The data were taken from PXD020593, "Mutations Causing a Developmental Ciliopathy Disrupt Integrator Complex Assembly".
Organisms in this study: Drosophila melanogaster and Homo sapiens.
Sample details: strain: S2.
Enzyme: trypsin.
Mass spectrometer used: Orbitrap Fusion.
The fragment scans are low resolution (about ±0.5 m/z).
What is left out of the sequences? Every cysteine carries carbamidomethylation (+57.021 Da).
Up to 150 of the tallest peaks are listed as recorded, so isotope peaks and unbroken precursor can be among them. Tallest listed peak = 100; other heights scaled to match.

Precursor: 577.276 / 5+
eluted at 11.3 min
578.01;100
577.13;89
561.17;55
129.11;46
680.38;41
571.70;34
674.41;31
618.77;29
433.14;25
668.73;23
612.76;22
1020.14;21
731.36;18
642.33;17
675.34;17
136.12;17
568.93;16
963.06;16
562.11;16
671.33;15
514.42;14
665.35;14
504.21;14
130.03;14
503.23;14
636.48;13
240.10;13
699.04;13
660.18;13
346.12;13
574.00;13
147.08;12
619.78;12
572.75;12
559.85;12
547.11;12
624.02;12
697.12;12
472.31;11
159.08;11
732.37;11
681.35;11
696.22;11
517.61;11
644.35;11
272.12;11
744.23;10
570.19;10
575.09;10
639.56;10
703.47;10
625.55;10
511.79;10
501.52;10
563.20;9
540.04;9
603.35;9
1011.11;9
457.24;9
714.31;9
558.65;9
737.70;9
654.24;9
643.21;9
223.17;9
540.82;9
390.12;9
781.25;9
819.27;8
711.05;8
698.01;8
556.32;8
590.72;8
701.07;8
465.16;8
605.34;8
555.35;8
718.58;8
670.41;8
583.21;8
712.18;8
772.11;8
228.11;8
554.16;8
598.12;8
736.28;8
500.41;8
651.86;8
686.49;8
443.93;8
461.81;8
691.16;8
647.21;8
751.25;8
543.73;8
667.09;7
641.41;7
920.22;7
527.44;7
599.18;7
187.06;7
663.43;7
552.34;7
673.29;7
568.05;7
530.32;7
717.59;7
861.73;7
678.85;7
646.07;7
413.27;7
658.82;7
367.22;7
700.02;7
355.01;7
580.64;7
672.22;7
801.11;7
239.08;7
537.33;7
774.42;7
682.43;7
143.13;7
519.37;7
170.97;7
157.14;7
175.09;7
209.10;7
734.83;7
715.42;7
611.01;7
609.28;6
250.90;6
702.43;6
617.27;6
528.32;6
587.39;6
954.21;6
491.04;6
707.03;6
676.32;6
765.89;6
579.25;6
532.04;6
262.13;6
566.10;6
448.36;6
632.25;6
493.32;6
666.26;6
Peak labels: y1 +R at 175.09 | y3 +GN at 346.12 | y4 +S at 433.14 | y5 +A at 504.21 | y6 +G at 561.17 | y7 +L at 674.41 | y8 +G at 731.36 | b5 at 642.33 | b16³⁺ at 618.77 | b17²⁺ +A at 963.06 | b18²⁺ +N at 1020.14 | immonium Y at 136.12 | y6 13C at 562.11 | b5 13C at 643.21 | y7 13C at 675.34 | y8 13C at 732.37
Candidate: EKQQQHYGSATEHNTNANIGLGASGNR (0.99)
Modifications: none | Explained intensity: 18% | Backbone bonds with an ion: 11 of 26 | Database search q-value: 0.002 | Taxon: Drosophila melanogaster